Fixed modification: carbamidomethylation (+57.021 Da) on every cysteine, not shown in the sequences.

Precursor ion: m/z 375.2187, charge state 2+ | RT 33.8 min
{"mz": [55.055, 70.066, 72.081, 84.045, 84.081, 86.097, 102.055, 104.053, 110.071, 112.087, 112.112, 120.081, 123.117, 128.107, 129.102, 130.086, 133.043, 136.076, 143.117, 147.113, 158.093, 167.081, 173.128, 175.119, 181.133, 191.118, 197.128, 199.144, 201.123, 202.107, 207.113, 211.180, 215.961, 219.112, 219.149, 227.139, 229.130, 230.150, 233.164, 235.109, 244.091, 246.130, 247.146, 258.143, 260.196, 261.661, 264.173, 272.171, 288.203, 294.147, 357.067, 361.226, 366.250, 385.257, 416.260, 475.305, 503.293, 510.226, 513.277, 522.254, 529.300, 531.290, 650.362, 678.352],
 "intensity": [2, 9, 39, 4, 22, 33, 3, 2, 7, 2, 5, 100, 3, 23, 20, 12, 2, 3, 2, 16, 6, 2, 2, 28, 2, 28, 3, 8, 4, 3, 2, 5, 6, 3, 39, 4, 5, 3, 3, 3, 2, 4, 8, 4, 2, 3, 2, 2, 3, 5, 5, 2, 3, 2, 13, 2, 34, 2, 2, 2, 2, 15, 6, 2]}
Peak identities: y_1 +R 175.12 | y_4 +GIA 416.26 | y_5 +S 503.29 | y_6 +F 650.36 | b_2 +VF 247.15 | y_1-NH3 158.09 | b_2-H2O 229.13 | a_2 219.15 | int. FS-CO 207.11 | int. FS 235.11 | int. SGI 258.14 | imm V 72.08 | imm L/I 86.10 | imm R-NH3 112.09 | imm F 120.08
Best candidate: VFSGIAR
Probability correct: 85%
Chemical formula: C34H56N10O9 | Precursor mass error: -0.4 ppm | Matched intensity: 54% | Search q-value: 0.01 | Neutral mass: 748.423 Da | Order taken from the database: G4-A6

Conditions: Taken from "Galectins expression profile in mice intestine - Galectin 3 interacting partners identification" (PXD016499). The sample is from Mus musculus. Experimental condition: strain: C57BL/6; material: jejunum enterocytes. Protease: trypsin. Peptide fragmentation: HCD.